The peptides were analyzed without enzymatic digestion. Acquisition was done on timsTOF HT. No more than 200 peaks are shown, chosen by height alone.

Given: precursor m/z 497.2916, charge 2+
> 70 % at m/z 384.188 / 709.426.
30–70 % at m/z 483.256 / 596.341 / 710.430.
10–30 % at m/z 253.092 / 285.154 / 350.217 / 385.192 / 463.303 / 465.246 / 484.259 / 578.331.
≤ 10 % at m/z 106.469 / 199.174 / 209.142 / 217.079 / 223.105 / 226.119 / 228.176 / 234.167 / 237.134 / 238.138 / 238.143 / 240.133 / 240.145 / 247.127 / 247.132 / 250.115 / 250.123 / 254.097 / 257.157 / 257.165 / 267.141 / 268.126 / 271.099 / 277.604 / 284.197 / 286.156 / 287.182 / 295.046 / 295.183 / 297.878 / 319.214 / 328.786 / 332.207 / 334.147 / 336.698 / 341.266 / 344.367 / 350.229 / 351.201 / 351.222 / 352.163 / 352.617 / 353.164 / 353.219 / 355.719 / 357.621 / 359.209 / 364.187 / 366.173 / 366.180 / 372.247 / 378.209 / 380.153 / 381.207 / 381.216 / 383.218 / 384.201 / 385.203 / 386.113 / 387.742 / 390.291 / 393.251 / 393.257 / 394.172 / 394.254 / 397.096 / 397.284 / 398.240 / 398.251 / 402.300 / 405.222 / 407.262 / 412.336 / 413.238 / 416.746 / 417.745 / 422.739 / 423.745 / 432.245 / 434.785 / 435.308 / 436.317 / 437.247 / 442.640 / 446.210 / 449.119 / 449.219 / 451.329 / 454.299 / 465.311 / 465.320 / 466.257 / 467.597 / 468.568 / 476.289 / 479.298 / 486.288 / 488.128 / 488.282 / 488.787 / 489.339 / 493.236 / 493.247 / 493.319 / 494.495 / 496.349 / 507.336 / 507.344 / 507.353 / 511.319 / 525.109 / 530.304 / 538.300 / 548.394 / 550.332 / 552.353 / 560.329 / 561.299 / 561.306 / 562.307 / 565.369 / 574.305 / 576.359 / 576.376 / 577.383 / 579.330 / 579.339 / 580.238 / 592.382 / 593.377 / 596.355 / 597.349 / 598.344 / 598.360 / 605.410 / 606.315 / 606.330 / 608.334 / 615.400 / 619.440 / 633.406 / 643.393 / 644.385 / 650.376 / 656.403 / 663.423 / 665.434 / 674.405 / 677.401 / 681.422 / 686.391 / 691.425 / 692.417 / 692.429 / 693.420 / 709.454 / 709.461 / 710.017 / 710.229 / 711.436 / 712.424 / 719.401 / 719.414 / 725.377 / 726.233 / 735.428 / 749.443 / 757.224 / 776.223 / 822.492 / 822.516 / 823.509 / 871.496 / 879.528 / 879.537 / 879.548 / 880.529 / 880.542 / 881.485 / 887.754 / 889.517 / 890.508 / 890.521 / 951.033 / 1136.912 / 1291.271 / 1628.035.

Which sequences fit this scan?
1. NGIILVHDL, 99%

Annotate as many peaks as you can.
y2 +DL 247.132 | y3 +H 384.188 | y4 +V 483.256 | y5 +L 596.341 | y6 +I 709.426 | y7 +I 822.516 | y8 +G 879.528 | b3 +NGI 285.154 | b4 +I 398.240 | b5 +L 511.319 | y3-H2O 366.180 | y4-H2O 465.246 | y5-H2O 578.331 | b3-NH3 268.126 | b4-NH3 381.216 | b5-H2O 493.319 | b6-H2O 592.382 | b8-H2O++ 422.739 | p-H2O++ 488.282 | internal VH-CO 209.142 | internal VH 237.134 | internal HD 253.092 | internal GII 284.197 | internal LVH 350.217 | internal VHD 352.163 | internal GIIL 397.284 | internal ILVH 463.303 | internal HD 13C 254.097 | b3 13C 286.156 | internal LVH 13C 351.222 | internal VHD 13C 353.164 | y3 13C 385.192 | y4 13C 484.259 | p-H2O++ 13C 488.787 | y5-H2O 13C 579.330 | y5-H2O 13C 579.339 | y5 13C 597.349

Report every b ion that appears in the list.
b3, b4 and b5.

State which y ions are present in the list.
y2, y3, y4, y5, y6, y7 and y8.

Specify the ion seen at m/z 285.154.
At m/z 285.154: b3, corresponding to the first 3 residues (NGI), charge 1+.

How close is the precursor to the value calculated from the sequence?
Theoretical m/z = 497.2900, thus error = +3.2 ppm.